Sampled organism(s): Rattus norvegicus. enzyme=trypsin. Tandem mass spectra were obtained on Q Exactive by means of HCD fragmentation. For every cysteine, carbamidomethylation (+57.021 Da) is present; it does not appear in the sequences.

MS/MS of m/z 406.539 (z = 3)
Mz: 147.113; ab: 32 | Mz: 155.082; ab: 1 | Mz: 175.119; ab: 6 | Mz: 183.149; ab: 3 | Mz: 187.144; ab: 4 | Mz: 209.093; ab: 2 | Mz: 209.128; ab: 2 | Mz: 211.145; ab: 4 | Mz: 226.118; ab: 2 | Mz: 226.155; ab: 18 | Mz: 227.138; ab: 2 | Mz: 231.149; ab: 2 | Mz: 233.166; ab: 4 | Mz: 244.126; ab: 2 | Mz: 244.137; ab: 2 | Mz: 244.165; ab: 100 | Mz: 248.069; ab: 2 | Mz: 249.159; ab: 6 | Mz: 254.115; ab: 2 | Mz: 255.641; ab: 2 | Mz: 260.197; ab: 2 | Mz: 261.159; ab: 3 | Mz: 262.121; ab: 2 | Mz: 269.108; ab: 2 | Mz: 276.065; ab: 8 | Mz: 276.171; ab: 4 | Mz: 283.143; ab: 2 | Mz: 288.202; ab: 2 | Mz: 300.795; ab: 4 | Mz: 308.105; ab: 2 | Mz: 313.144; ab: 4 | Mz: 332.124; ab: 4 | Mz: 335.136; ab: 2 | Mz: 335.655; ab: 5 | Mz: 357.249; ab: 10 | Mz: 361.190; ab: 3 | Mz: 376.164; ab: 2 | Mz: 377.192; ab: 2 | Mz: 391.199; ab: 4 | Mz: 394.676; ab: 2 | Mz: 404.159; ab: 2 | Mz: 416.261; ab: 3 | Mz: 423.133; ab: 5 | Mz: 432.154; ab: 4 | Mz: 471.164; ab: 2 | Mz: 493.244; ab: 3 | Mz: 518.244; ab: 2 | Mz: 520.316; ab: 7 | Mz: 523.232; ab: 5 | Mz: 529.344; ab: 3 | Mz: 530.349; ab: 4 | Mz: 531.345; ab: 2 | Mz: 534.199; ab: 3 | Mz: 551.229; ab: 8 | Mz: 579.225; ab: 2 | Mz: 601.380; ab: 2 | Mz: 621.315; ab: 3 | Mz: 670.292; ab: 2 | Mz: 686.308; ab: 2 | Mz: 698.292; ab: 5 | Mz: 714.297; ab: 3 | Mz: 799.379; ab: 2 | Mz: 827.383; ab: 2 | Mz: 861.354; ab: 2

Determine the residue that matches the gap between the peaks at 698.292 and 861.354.
gap=163.062; residue=tyrosine (Y); residue mass=163.063

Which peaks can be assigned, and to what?
147.113,y1
183.149,internal IP-CO
211.145,internal IP
226.155,y2-H2O
227.138,y2-NH3
244.165,y2
248.069,internal DC-CO
276.065,internal DC
276.171,b2
308.105,internal CF
357.249,y3
391.199,b3
404.159,internal KDC
423.133,internal DCF
520.316,y4
523.232,a4
534.199,b4-NH3
551.229,b4
698.292,b5
861.354,b6

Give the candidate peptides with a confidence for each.
FKDCFYIPK (99%)

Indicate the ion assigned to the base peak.
The peak at m/z 244.165 is y2: the last 2 residues (PK), charge 1+.

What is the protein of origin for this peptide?
Kynureninase (Kynu, P70712), residues 42 to 50.

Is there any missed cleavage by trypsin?
Yes, 1; the enzyme did not cut after K2.